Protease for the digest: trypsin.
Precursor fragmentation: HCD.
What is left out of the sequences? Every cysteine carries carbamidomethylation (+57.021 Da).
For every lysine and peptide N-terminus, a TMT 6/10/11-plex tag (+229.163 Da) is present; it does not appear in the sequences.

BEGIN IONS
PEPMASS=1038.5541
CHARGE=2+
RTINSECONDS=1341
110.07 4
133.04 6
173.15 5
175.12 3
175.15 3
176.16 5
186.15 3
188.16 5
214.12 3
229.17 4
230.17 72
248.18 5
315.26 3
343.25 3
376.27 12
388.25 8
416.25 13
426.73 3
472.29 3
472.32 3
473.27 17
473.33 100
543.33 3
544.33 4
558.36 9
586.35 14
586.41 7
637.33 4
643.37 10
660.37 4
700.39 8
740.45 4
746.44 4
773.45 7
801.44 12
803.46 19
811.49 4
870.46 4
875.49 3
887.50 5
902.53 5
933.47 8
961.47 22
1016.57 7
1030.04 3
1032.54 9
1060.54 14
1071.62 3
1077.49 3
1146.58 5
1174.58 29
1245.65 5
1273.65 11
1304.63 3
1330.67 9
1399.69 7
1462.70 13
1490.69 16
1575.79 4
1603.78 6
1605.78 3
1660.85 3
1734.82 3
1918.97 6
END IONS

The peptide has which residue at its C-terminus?
Lysine (K).

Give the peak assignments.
{"y1 +K": 376.27, "y2 +P": 473.33, "y3 +I": 586.41, "y4 +C": 746.44, "y5 +G": 803.46, "y6 +V": 902.53, "y7 +N": 1016.57, "y14": 1660.85, "b1 +W": 416.25, "b2 +G": 473.27, "b3 +L": 586.35, "b4 +G": 643.37, "b5 +G": 700.39, "b6 +T": 801.44, "b7 +C": 961.47, "b8 +V": 1060.54, "b9 +N": 1174.58, "b10 +V": 1273.65, "b11 +G": 1330.67, "b12 +C": 1490.69, "b13 +I": 1603.78, "a1": 388.25, "a3": 558.36, "a6": 773.45, "a7": 933.47, "a8": 1032.54, "a9": 1146.58, "a10": 1245.65, "a12": 1462.70, "a13": 1575.79, "precursor-17(2+)": 1030.04, "int. VN": 214.12, "Imm-C(cam)": 133.04, "tag ion": 230.17}

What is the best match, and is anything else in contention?
- WGLGGTCVNVGCIPK (confidence 0.99)